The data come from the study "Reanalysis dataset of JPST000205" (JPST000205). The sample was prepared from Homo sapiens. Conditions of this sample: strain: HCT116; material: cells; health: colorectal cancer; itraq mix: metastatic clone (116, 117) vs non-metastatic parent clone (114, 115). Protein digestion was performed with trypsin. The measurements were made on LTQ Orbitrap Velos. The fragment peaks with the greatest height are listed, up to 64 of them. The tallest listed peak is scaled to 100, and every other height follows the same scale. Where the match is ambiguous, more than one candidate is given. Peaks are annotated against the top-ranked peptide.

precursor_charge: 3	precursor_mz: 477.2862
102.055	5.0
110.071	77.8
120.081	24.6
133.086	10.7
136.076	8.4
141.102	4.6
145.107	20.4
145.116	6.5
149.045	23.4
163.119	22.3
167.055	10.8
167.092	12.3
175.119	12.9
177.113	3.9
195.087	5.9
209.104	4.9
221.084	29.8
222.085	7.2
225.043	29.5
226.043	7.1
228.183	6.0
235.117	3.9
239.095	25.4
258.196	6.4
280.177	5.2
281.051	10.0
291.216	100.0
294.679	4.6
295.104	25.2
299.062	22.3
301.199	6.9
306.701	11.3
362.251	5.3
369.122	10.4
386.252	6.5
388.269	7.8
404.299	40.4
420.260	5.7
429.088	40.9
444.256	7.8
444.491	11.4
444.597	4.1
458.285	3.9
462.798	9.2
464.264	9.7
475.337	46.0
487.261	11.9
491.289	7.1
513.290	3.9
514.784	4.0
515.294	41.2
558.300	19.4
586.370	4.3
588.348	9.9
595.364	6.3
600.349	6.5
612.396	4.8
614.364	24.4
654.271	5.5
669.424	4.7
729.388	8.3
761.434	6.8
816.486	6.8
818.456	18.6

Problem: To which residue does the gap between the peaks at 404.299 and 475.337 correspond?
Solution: The observed gap, 71.038, agrees with the residue mass of alanine (A), 71.037.

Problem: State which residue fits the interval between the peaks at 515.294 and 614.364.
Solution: For a gap of 99.070, the match is valine (V), with residue mass 99.068.

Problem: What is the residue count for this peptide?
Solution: The peptide has 10 residues.

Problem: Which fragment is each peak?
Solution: 291.216 -> y1+ | 110.071 -> immonium H | 475.337 -> y3+ | 515.294 -> b3+ | 404.299 -> y2+ | 120.081 -> immonium F | 614.364 -> b4+ | 145.107 -> cleaved tag | 818.456 -> b6+ | 167.092 -> int GH-CO | 306.701 -> y4++ | 761.434 -> b5+ | 816.486 -> y6+ | 386.252 -> b2+ | 258.196 -> b1+ | 595.364 -> y4-NH3+ | 195.087 -> int GH | 102.055 -> immonium E | 209.104 -> int HA | 612.396 -> y4+ | 669.424 -> y5+ | 586.370 -> a4+ | 458.285 -> y7++

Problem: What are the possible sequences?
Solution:
1) (+144.10)-LQEVFGHAIK(+144.10) (prob. 99%)